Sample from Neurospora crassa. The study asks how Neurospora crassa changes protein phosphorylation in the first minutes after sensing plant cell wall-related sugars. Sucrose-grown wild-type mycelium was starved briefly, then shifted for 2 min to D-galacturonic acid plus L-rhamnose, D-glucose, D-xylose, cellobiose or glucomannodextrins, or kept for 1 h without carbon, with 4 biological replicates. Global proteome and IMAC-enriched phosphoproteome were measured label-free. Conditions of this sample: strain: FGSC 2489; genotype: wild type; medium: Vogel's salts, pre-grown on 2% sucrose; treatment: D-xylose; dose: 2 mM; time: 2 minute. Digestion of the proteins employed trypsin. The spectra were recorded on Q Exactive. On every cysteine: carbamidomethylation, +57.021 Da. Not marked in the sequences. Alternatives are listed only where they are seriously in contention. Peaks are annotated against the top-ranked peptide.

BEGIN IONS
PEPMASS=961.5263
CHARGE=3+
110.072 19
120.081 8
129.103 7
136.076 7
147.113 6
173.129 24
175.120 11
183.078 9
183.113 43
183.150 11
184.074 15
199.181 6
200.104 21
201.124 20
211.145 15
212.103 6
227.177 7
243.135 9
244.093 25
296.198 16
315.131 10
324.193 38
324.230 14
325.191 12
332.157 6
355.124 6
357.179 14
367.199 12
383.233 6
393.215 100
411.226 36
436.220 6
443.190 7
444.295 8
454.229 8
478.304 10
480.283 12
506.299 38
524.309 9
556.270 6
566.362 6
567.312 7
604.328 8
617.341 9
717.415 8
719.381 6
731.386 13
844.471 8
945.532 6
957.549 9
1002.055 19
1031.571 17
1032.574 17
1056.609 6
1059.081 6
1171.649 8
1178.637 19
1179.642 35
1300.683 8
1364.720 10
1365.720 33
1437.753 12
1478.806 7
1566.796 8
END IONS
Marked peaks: 147.113 y1, 367.199 y3, 480.283 y4, 617.341 y5, 731.386 y6, 844.471 y7, 957.549 y8, 1171.649 y10, 1300.683 y11, 1437.753 y12, 719.381 y12 2+, 1566.796 y13, 1002.055 y17 2+, 1059.081 y18 2+, 324.193 b3, 411.226 b4, 524.309 b5, 129.103 y1-H2O, 393.215 b4-H2O, 506.299 b5-H2O, 183.113 a2, 296.198 a3, 383.233 a4, 173.129 internal LS-CO, 183.150 internal PL-CO, 199.181 internal LL-CO, 201.124 internal LS, 211.145 internal PL, 212.103 internal NP, 227.177 internal LL, 243.135 internal LE, 244.093 internal EN, 324.230 internal PLL, 325.191 internal NPL, 357.179 internal LEN, 454.229 internal LENP, 110.072 H immonium, 136.076 Y immonium
Putative peptide: (-17.03)-QVLSLLENPLLLEHEDVLINHLGYK [almost certain]
Precursor error: -0.6 ppm | Explained intensity: 68% | Bond coverage: 16 of 24 | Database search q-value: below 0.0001 | From protein: Glutamate pyruvate transaminase (ala, Q7RZ96) | Species: Neurospora crassa | Order not shown by the fragments: Q1-L3, L6-E7, P9-L12, D16-V17, G23-Y24